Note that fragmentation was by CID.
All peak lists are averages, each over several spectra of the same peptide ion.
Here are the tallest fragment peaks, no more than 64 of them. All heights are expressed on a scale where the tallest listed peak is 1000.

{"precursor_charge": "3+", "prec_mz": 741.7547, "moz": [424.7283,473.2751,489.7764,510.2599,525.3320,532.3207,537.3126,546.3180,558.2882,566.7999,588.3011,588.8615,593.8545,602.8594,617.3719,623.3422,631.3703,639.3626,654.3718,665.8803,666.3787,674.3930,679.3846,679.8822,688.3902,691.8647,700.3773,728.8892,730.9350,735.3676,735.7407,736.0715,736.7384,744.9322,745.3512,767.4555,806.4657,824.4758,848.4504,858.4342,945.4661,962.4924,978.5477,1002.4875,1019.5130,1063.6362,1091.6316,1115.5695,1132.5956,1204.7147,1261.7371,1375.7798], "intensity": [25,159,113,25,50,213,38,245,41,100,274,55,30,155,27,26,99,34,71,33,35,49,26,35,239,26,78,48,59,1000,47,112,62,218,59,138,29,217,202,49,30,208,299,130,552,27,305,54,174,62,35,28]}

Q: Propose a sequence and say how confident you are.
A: KPLSVELGPGILGNIFDGIQR, probability 0.99

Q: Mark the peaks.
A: {"473.2751": "y4", "588.3011": "y5", "735.3676": "y6", "848.4504": "y7", "424.7283": "y7++", "962.4924": "y8", "1019.5130": "y9", "510.2599": "y9++", "1132.5956": "y10", "566.7999": "y10++", "623.3422": "y11++", "700.3773": "y13++", "728.8892": "y14++", "525.3320": "b5", "654.3718": "b6", "767.4555": "b7", "824.4758": "b8", "978.5477": "b10", "489.7764": "b10++", "1091.6316": "b11", "546.3180": "b11++", "1204.7147": "b12", "602.8594": "b12++", "1261.7371": "b13", "631.3703": "b13++", "1375.7798": "b14", "688.3902": "b14++", "744.9322": "b15++", "945.4661": "y8-NH3", "1002.4875": "y9-NH3", "1115.5695": "y10-NH3", "558.2882": "y10-NH3++", "691.8647": "y13-NH3++", "806.4657": "b8-H2O", "537.3126": "b11-H2O++", "593.8545": "b12-H2O++", "679.3846": "b14-H2O++", "679.8822": "b14-NH3++", "1063.6362": "a11", "735.7407": "precursor-H2O+++", "736.0715": "precursor-NH3+++", "639.3626": "internal PLSVEL"}

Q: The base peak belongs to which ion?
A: At m/z 735.3676: y6, corresponding to the last 6 residues (FDGIQR), charge 1+.

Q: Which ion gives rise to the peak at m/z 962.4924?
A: Ion y8 is the peak at m/z 962.4924: the last 8 residues (NIFDGIQR), charge 1+.

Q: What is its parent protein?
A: V-type proton ATPase catalytic subunit A (P49087), residues 25 to 45.

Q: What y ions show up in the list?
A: y4, y5, y6, y7, y8, y9, y10, y11, y13 and y14.